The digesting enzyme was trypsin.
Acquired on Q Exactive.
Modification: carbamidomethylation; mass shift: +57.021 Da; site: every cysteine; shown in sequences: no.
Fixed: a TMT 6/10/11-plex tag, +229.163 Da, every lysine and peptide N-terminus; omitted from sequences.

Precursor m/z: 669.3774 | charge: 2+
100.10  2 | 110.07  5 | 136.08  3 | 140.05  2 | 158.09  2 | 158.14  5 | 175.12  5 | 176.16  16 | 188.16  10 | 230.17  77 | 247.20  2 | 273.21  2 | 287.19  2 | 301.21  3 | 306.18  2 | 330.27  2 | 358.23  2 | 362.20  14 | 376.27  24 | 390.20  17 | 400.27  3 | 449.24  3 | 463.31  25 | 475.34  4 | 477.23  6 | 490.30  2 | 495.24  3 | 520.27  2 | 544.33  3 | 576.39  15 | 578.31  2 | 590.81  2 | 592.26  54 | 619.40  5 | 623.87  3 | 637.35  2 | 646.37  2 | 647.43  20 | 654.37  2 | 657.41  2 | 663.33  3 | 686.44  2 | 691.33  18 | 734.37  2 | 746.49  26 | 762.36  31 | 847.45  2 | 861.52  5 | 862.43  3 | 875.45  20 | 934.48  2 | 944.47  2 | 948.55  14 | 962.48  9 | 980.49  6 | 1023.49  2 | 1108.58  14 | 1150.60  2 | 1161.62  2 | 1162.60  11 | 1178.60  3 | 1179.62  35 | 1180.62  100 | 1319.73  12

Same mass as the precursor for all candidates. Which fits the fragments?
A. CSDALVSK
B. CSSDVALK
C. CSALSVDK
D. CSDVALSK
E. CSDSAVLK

D, CSDVALSK.

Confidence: 0.99
Peaks accounted for:
230.17 cleaved tag
592.26 b3
762.36 b5
746.49 y5
463.31 y2
376.27 y1
647.43 y4
875.45 b6
691.33 b4
390.20 b1
576.39 y3
362.20 a1
948.55 y7
962.48 b7
477.23 b2
861.52 y6
449.24 a2
663.33 a4
847.45 a6
734.37 a5
944.47 b7-18
934.48 a7